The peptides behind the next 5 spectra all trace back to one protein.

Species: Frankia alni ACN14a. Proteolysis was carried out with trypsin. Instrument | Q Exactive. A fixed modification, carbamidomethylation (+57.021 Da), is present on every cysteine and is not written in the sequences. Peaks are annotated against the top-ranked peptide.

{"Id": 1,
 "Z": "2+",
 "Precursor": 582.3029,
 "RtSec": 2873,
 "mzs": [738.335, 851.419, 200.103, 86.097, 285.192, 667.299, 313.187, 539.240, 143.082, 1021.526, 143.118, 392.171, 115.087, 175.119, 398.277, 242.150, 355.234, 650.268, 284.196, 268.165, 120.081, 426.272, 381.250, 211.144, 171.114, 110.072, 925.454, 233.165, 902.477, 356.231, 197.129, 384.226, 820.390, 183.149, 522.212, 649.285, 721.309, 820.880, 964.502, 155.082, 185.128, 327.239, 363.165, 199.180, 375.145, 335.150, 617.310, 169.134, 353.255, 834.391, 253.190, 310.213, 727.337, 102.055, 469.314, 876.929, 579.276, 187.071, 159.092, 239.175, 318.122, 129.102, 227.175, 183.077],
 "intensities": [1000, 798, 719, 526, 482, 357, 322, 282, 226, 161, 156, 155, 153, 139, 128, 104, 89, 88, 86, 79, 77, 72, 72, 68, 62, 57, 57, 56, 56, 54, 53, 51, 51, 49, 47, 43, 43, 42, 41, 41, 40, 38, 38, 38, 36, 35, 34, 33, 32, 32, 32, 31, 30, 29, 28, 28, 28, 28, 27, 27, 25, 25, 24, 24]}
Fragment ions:
| m/z | ion |
|---|---|
| 175.119 | y1 +R |
| 335.150 | y2 +C |
| 392.171 | y3 +G |
| 539.240 | y4 +F |
| 667.299 | y5 +Q |
| 738.335 | y6 +A |
| 851.419 | y7 +L |
| 964.502 | y8 +L |
| 1021.526 | y9 +G |
| 143.082 | b2 +AA |
| 200.103 | b3 +G |
| 313.187 | b4 +L |
| 426.272 | b5 +L |
| 318.122 | y2-NH3 |
| 375.145 | y3-NH3 |
| 522.212 | y4-NH3 |
| 650.268 | y5-NH3 |
| 721.309 | y6-NH3 |
| 834.391 | y7-NH3 |
| 115.087 | a2 |
| 285.192 | a4 |
| 398.277 | a5 |
| 143.118 | internal GL-CO |
| 171.114 | internal GL |
| 185.128 | internal LA |
| 199.180 | internal LL-CO |
| 227.175 | internal LL |
| 242.150 | internal AGL |
| 284.196 | internal GLL |
| 355.234 | internal AGLL |
| 86.097 | immonium L/I |
| 120.081 | immonium F |
Leading candidate: AAGLLAQFGCR - almost certain, 99%

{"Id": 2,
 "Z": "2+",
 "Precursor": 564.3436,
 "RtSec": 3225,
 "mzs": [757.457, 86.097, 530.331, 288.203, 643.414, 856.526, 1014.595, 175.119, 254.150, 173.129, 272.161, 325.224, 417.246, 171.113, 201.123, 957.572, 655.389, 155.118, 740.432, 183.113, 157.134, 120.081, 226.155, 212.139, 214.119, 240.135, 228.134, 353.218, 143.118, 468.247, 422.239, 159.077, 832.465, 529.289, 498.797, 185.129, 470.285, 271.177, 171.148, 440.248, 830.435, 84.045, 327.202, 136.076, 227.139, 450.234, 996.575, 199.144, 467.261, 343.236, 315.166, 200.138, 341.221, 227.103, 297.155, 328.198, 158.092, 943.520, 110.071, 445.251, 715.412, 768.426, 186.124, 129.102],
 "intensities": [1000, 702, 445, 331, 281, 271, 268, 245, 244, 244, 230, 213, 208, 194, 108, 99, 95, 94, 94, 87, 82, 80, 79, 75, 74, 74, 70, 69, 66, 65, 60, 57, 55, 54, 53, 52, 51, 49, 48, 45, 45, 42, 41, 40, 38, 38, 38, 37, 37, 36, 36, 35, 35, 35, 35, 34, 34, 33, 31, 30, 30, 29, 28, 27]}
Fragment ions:
| m/z | ion |
|---|---|
| 175.119 | y1 +R |
| 288.203 | y2 +L |
| 417.246 | y3 +E |
| 530.331 | y4 +L |
| 643.414 | y5 +L |
| 757.457 | y6 +N |
| 856.526 | y7 +V |
| 957.572 | y8 +T |
| 1014.595 | y9 +G |
| 171.113 | b2 +LG |
| 272.161 | b3 +T |
| 158.092 | y1-NH3 |
| 271.177 | y2-NH3 |
| 740.432 | y6-NH3 |
| 470.285 | y8-H2O^2 |
| 498.797 | y9-H2O^2 |
| 254.150 | b3-H2O |
| 353.218 | b4-H2O |
| 467.261 | b5-H2O |
| 468.247 | b5-NH3 |
| 143.118 | a2 |
| 159.077 | internal GT |
| 173.129 | internal TV-CO |
| 183.113 | internal TV-H2O |
| 186.124 | internal VN-CO |
| 200.138 | internal NL-CO |
| 201.123 | internal TV |
| 214.119 | internal VN |
| 228.134 | internal NL |
| 297.155 | internal TVN-H2O |
| 315.166 | internal TVN |
| 327.202 | internal VNL |
| 341.221 | internal NLL |
| 84.045 | immonium E-H2O |
| 86.097 | immonium L/I |
Leading candidate: LGTVNLLELR - almost certain, 99%

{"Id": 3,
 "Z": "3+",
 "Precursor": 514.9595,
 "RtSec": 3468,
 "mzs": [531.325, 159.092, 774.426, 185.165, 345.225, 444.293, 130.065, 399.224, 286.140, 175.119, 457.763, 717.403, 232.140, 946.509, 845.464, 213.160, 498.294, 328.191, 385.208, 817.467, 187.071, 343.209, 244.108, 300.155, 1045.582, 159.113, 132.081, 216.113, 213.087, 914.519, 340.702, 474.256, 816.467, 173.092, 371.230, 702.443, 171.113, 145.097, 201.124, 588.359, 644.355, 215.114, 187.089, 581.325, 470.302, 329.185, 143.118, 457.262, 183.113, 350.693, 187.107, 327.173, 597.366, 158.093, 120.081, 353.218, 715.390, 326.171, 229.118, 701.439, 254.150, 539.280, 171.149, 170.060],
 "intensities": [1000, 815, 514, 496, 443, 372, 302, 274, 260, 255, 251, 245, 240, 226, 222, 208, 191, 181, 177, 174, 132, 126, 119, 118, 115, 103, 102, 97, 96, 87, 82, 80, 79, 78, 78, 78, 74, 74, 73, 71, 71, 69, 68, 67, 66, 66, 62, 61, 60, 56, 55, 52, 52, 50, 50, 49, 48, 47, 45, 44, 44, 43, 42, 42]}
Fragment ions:
| m/z | ion |
|---|---|
| 175.119 | y1 +R |
| 232.140 | y2 +G |
| 345.225 | y3 +L |
| 444.293 | y4 +V |
| 531.325 | y5 +S |
| 717.403 | y6 +W |
| 774.426 | y7 +G |
| 845.464 | y8 +A |
| 946.509 | y9 +T |
| 1045.582 | y10 +V |
| 213.160 | b2 +VL |
| 399.224 | b4 +DA |
| 498.294 | b5 +V |
| 597.366 | b6 +V |
| 158.093 | y1-NH3 |
| 215.114 | y2-NH3 |
| 350.693 | y6-NH3^2 |
| 185.165 | a2 |
| 371.230 | a4 |
| 143.118 | internal AV-CO |
| 145.097 | internal TA-CO |
| 159.113 | internal SV-CO |
| 171.113 | internal AV |
| 173.092 | internal TA |
| 183.113 | internal VT-H2O |
| 187.071 | internal DA |
| 187.107 | internal SV |
| 201.124 | internal VT |
| 216.113 | internal GW-CO |
| 229.118 | internal LD |
| 244.108 | internal GW |
| 286.140 | internal DAV |
| 300.155 | internal LDA |
| 329.185 | internal VTAG |
| 385.208 | internal DAVV |
| 159.092 | immonium W |
Leading candidate: VLDAVVTAGWSVLGR - almost certain, 99%

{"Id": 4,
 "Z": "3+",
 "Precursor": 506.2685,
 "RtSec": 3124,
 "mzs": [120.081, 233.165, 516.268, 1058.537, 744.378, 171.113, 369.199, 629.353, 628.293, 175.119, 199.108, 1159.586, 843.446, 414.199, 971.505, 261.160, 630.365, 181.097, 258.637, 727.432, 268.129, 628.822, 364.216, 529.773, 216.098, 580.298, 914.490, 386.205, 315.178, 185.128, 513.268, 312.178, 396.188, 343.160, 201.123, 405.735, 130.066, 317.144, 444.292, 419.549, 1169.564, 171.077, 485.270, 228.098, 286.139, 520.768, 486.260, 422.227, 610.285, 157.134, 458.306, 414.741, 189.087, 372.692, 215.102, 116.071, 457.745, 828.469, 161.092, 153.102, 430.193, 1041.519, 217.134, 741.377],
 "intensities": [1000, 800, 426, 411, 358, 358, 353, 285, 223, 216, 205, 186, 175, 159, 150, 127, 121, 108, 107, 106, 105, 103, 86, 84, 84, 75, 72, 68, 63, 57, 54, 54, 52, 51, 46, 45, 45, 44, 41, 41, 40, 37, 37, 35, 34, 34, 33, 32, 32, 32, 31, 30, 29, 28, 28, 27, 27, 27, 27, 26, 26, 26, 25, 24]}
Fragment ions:
| m/z | ion |
|---|---|
| 175.119 | y1 +R |
| 312.178 | y2 +H |
| 369.199 | y3 +G |
| 516.268 | y4 +F |
| 258.637 | y4^2 |
| 629.353 | y5 +L |
| 315.178 | y5^2 |
| 744.378 | y6 +D |
| 372.692 | y6^2 |
| 843.446 | y7 +V |
| 422.227 | y7^2 |
| 914.490 | y8 +A |
| 457.745 | y8^2 |
| 971.505 | y9 +G |
| 486.260 | y9^2 |
| 1058.537 | y10 +S |
| 529.773 | y10^2 |
| 1159.586 | y11 +T |
| 580.298 | y11^2 |
| 628.822 | y12^2 +P |
| 419.549 | y12^3 |
| 261.160 | b2 +LF |
| 1041.519 | y10-NH3 |
| 520.768 | y10-H2O^2 |
| 233.165 | a2 |
| 161.092 | internal TS-CO |
| 171.077 | internal TS-H2O |
| 171.113 | internal AV |
| 181.097 | internal PT-H2O |
| 189.087 | internal TS |
| 199.108 | internal PT |
| 215.102 | internal VD |
| 216.098 | internal SGA |
| 268.129 | internal PTS-H2O |
| 286.139 | internal PTS |
| 317.144 | internal TSGA |
| 343.160 | internal PTSG |
| 414.199 | internal PTSGA |
| 513.268 | internal PTSGAV |
| 120.081 | immonium F |
Leading candidate: LFPTSGAVDLFGHR - almost certain, 99%

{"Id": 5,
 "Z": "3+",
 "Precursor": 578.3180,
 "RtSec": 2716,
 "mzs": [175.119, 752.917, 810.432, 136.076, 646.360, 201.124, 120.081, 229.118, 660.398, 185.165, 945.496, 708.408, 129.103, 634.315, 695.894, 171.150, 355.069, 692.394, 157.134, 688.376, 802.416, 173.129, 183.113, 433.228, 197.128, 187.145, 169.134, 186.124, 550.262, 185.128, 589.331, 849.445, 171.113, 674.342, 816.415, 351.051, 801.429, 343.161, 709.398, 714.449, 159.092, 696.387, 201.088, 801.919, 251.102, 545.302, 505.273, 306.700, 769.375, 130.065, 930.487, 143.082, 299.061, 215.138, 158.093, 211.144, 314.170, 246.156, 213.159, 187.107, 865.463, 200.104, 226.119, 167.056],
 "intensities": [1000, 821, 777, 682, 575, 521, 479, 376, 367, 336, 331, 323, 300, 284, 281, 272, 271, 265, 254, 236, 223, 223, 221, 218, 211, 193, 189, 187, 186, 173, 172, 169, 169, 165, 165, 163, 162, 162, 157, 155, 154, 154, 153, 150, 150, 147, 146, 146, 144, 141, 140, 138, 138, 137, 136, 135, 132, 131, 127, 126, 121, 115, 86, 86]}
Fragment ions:
| m/z | ion |
|---|---|
| 175.119 | y1 +R |
| 708.408 | y6 |
| 589.331 | y10^2 |
| 646.360 | y11^2 +N |
| 695.894 | y12^2 +V |
| 752.917 | y13^2 +N |
| 810.432 | y14^2 +D |
| 229.118 | b2 +LD |
| 343.161 | b3 +N |
| 158.093 | y1-NH3 |
| 801.429 | y14-H2O^2 |
| 801.919 | y14-NH3^2 |
| 201.124 | a2 |
| 136.076 | immonium Y |
| 802.416 | y14-NH3^2+i |
Leading candidate: LDNVNVVRDGSYLLR - almost certain, 99%

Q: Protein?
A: ABC transporter ATP-binding protein (FRAAL5692, Q0RDZ2).

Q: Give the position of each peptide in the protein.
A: LDNVNVVRDGSYLLR (29-43), LFPTSGAVDLFGHR (76-89), LGTVNLLELR (90-99), VLDAVVTAGWSVLGR (119-133), AAGLLAQFGCR (146-156).

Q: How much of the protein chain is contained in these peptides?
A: The covered part amounts to 65 of 295 residues (22%).